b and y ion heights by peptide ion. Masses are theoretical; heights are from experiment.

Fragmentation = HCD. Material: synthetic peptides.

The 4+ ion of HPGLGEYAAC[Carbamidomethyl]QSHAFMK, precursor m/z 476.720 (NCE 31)
147.1128 300 = y1
235.1190 509 = b2
278.1533 210 = y2
292.1404 120 = b3
336.8178 20 = y8 3+
360.4969 20 = y9 3+
360.6785 10 = y6 2+
377.6796 20 = b7 2+
405.2245 220 = b4
413.1981 20 = b8 2+
424.7078 40 = y7 2+
425.2217 160 = y3
462.2459 420 = b5
496.2588 140 = y4
504.7231 699 = y8 2+
540.2417 769 = y9 2+
575.7603 629 = y10 2+
591.2885 999 = b6
633.3177 150 = y5
657.2919 150 = y11 2+
720.3497 350 = y6
754.3519 360 = b7
825.3890 60 = b8
848.4083 250 = y7
1008.4390 160 = y8
1079.4761 70 = y9
1150.5132 30 = y10

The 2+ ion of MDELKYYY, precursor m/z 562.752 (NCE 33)
182.0812 999 = y1
247.0747 549 = b2
345.1445 200 = y2
376.1173 290 = b3
489.2014 120 = b4
508.2078 50 = y3
617.2963 50 = b5
636.3028 260 = y4
749.3868 160 = y5
780.3597 250 = b6
878.4294 120 = y6
993.4564 180 = y7

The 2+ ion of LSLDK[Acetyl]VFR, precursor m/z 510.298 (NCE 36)
175.1190 250 = y1
201.1234 300 = b2
322.1874 200 = y2
410.2398 50 = y6 2+
421.2558 150 = y3
591.3613 559 = y4
706.3882 849 = y5
819.4723 689 = y6
906.5043 999 = y7

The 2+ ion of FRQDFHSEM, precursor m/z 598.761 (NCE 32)
150.0583 158 = y1
304.1768 79 = b2
366.1329 39 = y3
416.1985 697 = b6 2+
432.2354 39 = b3
459.7145 683 = b7 2+
503.1919 118 = y4
524.2358 460 = b8 2+
547.2623 999 = b4
650.2603 39 = y5
694.3307 973 = b5
831.3896 408 = b6
918.4217 66 = b7